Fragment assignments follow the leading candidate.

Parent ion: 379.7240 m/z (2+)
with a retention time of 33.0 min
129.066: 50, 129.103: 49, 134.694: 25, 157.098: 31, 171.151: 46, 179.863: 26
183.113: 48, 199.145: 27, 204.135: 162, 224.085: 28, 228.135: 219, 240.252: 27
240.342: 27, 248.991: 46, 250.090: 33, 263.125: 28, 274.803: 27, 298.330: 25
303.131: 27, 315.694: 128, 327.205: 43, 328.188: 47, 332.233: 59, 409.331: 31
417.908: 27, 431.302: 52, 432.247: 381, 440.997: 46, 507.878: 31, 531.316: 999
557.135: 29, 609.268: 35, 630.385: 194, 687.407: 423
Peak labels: 204.14 = y2 +GK | 432.25 = y3 +K[+100.0160] | 531.32 = y4 +V | 630.39 = y5 +V | 315.69 = y5^2 | 687.41 = y6 +G | 129.07 = b2 +AG | 228.14 = b3 +V | 327.21 = b4 +V | 129.10 = y1-H2O | 157.10 = GV internal | 171.15 = VV-CO internal | 199.15 = VV internal | 328.19 = VK[+100.0160] internal
Leading candidate: AGVVK[+100.0160]GK (0.99)
Modifications: succinylation on K5
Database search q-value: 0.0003
Protein match: Elongation factor 1-alpha (TEF1, P02994)
Location: 218-224
Organism: Saccharomyces cerevisiae
Measured neutral mass: 757.433 Da

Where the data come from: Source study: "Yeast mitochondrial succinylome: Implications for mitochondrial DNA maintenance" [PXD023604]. The specimen is from Saccharomyces cerevisiae. Sample conditions: material: mitochondria (mitoplasts); genotype: wild type; extract: anti-succinyllysine enrichment. The proteins underwent trypsin digestion. Spectra were recorded on LTQ Orbitrap Elite using HCD fragmentation.